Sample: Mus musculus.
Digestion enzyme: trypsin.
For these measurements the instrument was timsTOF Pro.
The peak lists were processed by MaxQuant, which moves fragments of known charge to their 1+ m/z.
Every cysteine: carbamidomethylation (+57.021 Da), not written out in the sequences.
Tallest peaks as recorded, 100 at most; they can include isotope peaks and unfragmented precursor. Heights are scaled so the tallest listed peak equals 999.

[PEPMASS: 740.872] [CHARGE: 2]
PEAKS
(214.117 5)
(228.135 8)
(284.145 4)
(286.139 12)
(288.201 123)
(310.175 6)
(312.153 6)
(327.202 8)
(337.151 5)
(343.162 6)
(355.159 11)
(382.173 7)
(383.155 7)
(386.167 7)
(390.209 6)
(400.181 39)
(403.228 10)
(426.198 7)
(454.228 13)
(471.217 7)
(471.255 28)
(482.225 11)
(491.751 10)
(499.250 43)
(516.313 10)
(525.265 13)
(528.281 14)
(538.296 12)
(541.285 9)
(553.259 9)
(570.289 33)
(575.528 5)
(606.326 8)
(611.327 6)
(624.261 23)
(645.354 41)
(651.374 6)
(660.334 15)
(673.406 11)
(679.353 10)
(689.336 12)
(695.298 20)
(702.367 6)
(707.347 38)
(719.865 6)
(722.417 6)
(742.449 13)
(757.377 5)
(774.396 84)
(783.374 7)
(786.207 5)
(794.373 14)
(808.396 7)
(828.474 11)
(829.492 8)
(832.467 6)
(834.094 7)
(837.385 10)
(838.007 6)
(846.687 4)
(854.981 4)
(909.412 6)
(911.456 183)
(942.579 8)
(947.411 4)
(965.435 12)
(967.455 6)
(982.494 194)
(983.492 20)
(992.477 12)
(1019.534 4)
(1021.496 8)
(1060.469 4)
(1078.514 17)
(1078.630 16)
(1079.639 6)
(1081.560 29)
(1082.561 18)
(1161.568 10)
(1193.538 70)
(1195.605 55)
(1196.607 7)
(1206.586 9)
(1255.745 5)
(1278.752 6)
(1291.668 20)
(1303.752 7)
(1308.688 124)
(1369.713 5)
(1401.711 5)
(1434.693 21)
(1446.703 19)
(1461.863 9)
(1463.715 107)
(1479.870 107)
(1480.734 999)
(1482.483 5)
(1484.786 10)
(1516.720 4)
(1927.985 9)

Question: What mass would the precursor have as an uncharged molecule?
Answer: 1479.729 Da. Working: subtract the proton mass 1.00728 from the m/z, then multiply by 2.

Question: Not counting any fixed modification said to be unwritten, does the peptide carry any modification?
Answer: None.

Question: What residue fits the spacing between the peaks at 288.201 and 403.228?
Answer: It works out to 115.027, which fits aspartate (D) (residue mass 115.027).

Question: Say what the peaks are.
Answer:
214.12: int. NV
228.14: int. LN
286.14: b3
288.20: y2
327.20: int. LNV
343.16: int. DLN
382.17: b4-18
383.16: b4-17
400.18: b4
403.23: y3
471.26: a5
482.23: b5-17
491.75: y8^2
499.25: b5
516.31: y4
541.29: y9^2
553.26: b6-17
570.29: b6
645.35: y5
679.35: a7
689.34: b7-18
707.35: b7
757.38: y6-17
774.40: y6
911.46: y7
947.41: b9-18
965.44: b9
982.49: y8
983.49: y8 iso1
1078.51: b10
1081.56: y9
1082.56: y9 iso1
1193.54: b11
1195.61: y10
1196.61: y10 iso1
1291.67: y11-17
1308.69: y11
1480.73: p

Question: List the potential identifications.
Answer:
- GDLNVAHEEIDLR 99%

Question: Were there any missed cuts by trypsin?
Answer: Missed sites: 0.

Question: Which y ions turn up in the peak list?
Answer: y2, y3, y4, y5, y6, y7, y8, y9, y10 and y11.

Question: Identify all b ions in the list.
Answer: b3, b4, b5, b6, b7, b9, b10 and b11.

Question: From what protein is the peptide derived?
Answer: DNA repair nuclease/redox regulator APEX1 (Apex1, P28352), residues 208 to 220.